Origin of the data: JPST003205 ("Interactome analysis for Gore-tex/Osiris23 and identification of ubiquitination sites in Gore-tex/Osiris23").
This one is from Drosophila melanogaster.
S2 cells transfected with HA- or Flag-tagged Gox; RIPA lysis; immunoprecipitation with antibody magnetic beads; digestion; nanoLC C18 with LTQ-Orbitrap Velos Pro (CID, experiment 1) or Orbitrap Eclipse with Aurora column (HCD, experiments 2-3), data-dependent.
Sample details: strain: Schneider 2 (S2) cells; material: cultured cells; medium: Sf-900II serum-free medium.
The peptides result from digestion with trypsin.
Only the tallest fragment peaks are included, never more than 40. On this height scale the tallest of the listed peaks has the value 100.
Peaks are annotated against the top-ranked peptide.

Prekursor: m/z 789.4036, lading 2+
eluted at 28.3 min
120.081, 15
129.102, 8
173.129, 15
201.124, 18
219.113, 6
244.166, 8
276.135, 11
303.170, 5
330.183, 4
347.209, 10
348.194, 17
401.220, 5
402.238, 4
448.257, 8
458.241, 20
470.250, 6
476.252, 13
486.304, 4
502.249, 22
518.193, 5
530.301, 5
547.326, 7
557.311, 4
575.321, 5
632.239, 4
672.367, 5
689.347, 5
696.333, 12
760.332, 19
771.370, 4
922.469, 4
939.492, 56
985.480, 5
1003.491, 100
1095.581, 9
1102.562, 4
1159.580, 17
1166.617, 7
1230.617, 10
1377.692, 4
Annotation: 244.166 (y2), 486.304 (y4), 1003.491 (y9), 502.249 (y9++), 1102.562 (y10), 1159.580 (y11), 1230.617 (y12), 1377.692 (y13), 689.347 (y13++), 201.124 (b2), 348.194 (b3), 476.252 (b5), 575.321 (b6), 672.367 (b7), 129.102 (y1-H2O), 939.492 (y9-CH4SO), 985.480 (y9-H2O), 470.250 (y9-CH4SO++), 1095.581 (y11-CH4SO), 1166.617 (y12-CH4SO), 330.183 (b3-H2O), 401.220 (b4-H2O), 458.241 (b5-H2O), 557.311 (b6-H2O), 173.129 (a2), 448.257 (a5), 547.326 (a6), 219.113 (int. FA), 276.135 (int. FAG), 518.193 (int. PSM[Oxidation]GE), 632.239 (int. PSM[Oxidation]GEN), 120.081 (imm F)
Peptide candidates:
#1 SLFAGVPSM[Oxidation]GENKPK: secure, 99%
Modifications: oxidation on M9; Error: +0.5 ppm; Bond coverage: 8 of 14; Organism: Drosophila melanogaster